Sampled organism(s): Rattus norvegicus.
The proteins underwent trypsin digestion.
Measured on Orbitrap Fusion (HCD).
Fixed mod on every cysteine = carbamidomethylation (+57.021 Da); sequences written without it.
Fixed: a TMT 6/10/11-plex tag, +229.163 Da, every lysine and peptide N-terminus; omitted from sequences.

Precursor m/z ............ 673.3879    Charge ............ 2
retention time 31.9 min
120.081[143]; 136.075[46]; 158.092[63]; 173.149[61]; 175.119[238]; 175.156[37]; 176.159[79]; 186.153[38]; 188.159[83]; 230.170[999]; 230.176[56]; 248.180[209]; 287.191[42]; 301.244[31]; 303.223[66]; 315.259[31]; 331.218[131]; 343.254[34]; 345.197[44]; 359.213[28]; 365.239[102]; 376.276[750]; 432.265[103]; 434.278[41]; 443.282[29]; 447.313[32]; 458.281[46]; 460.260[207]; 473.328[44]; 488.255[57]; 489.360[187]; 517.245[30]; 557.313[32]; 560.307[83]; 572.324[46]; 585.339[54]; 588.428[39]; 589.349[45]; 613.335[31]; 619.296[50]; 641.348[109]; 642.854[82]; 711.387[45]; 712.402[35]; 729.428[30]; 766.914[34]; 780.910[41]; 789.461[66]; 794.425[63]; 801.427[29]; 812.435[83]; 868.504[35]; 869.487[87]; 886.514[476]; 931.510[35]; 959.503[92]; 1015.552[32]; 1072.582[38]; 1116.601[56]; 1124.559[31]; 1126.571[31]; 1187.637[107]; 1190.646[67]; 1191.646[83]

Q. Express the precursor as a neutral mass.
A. The calculation (m/z − 1.00728) × 2 returns 1344.761 Da.

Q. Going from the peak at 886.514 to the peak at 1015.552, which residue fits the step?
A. The separation is 129.038, consistent with glutamate (E) at residue mass 129.043.

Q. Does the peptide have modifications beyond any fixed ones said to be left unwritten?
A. The answer is no.

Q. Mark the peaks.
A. 175.119 -> y1 +R; 789.461 -> y7; 886.514 -> y8 +P; 1015.552 -> y9 +E; 331.218 -> b1 +T; 460.260 -> b2 +E; 557.313 -> b3 +P; 711.387 -> b5 +PG; 812.435 -> b6 +T; 959.503 -> b7 +F; 1072.582 -> b8 +L; 158.092 -> y1-NH3; 868.504 -> y8-H2O; 869.487 -> y8-NH3; 794.425 -> b6-H2O; 303.223 -> a1; 432.265 -> a2; 931.510 -> a7; 613.335 -> internal-PPGTFL; 120.081 -> F immonium; 230.170 -> tag ion

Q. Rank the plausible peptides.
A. TEPPGTFLVR
Match probability: 0.99

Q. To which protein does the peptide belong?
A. Ras and Rab interactor 1 (Rin1, P97680), residues 84 to 93.

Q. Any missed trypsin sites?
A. None were missed.

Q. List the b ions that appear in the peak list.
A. b1, b2, b3, b5, b6, b7 and b8.

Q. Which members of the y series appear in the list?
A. y1, y7, y8 and y9.